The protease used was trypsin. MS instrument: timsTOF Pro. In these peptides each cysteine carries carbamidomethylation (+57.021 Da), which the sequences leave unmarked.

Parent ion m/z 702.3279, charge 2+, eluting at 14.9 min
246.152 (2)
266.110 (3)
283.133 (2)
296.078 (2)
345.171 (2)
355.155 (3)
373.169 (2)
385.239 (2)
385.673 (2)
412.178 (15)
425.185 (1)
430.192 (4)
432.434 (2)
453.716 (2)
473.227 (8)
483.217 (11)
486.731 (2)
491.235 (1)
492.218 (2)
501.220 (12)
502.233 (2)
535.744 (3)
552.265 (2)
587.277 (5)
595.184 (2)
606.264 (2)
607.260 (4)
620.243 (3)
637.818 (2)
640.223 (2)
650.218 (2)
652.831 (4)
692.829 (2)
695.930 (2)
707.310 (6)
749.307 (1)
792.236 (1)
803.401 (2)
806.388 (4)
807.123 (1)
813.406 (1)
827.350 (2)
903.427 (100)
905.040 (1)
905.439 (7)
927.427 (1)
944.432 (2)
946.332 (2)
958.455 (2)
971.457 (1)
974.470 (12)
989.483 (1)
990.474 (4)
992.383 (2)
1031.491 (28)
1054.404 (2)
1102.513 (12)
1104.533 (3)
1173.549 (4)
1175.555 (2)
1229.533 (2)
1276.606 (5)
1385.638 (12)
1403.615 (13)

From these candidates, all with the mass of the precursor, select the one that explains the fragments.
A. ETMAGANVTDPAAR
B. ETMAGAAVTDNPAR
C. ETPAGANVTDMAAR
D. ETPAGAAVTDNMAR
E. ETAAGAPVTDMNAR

E fits best. Number of matched b and y ions: 5 for A, 5 for B, 5 for C, 9 for D and 15 for E.

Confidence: 99%
What each peak is: {"246.15": "y2", "355.16": "b4-H2O", "373.17": "b4", "412.18": "b5-H2O", "430.19": "b5", "473.23": "y4-H2O", "483.22": "b6-H2O", "491.24": "y4", "501.22": "b6", "587.28": "y12++", "606.26": "y5", "637.82": "y13++", "707.31": "y6", "806.39": "y7", "903.43": "y8", "974.47": "y9", "1031.49": "y10", "1102.51": "y11", "1173.55": "y12", "1229.53": "b13"}